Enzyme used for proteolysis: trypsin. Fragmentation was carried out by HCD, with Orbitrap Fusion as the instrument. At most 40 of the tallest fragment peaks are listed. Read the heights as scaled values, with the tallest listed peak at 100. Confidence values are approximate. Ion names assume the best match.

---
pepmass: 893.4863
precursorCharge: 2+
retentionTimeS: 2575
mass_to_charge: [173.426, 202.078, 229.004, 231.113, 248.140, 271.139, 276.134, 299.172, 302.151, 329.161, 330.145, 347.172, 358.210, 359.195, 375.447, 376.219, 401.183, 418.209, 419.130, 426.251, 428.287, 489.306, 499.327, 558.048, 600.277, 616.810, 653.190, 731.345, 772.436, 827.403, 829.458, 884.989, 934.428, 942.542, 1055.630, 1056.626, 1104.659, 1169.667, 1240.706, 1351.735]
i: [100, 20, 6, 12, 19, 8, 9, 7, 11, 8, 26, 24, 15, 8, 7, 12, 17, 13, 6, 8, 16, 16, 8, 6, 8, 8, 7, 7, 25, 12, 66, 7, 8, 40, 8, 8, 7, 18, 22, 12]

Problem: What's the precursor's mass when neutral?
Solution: 1784.958 Da, i.e. (m/z − 1.00728) × 2.

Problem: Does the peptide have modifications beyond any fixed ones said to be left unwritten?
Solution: Nope.

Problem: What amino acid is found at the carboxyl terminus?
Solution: Lysine (K)

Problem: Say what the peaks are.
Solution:
248.140  a2
271.139  int AAQ
276.134  b2
299.172  int ANI
329.161  b3-H2O
330.145  b3-NH3
347.172  b3
358.210  y3-H2O
359.195  y3-NH3
376.219  y3
401.183  b4-NH3
418.209  b4
489.306  y4
600.277  b6-NH3
731.345  b7
772.436  y6
827.403  b8-NH3
829.458  y7
942.542  y8
1055.630  y9
1056.626  y9 13C
1169.667  y10
1240.706  y11
1351.735  y12-NH3

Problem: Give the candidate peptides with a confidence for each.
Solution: QFAAQANIIGPWIQTK
Confidence in the match: confident, 99%